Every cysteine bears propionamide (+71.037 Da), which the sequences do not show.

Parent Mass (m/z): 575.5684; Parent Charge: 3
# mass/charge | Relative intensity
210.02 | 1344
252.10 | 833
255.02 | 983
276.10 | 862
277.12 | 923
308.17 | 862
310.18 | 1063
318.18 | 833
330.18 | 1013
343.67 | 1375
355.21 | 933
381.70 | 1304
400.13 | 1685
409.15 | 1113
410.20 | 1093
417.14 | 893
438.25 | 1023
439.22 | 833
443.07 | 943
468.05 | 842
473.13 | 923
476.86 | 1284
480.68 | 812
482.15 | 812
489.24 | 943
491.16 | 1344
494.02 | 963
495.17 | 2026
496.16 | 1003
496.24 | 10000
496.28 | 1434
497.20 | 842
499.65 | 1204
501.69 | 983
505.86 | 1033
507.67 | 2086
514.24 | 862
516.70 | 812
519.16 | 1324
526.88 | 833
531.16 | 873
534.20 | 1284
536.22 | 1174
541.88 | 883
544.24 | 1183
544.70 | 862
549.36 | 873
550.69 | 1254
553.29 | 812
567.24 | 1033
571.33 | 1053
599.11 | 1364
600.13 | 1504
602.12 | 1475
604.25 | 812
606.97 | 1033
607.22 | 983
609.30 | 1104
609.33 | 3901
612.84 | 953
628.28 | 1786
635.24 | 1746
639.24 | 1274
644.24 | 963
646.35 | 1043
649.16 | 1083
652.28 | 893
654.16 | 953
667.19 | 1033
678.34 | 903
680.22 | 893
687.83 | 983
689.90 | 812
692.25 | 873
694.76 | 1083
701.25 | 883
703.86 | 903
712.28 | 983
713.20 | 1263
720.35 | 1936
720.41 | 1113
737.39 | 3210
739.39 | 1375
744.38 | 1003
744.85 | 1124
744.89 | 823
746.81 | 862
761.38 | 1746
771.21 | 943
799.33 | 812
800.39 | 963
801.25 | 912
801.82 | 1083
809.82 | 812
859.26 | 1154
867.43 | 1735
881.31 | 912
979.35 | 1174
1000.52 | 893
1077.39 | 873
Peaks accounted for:
  310.18 y2
  439.22 y3
  496.24 y4
  609.33 y5
  737.39 y6
  599.11 b4
  859.26 b6
  720.35 y6-NH3
Sequence: QNCELFEQLGEYK and an iron(III) ion in place of three protons (+52.911 Da), position not fixed by the fragments
How sure: fairly high, 90%
Source protein: Albumin (ALB, P02768); Position in protein: 414-426; Neutral mass: 1723.683 Da

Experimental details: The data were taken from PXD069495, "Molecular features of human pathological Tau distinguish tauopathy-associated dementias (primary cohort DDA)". The sample under study is from Homo sapiens. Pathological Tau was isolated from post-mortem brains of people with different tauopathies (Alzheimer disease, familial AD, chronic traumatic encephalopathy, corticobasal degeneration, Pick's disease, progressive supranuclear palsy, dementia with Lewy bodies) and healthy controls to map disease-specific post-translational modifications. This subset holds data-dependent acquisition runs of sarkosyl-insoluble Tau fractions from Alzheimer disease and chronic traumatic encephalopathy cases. Conditions of this sample: material: cerebral cortex; clinical group: Alzheimer disease; extract: sarkosyl-insoluble fraction. Peptides were produced with trypsin as the protease. The instrument used was timsTOF Pro.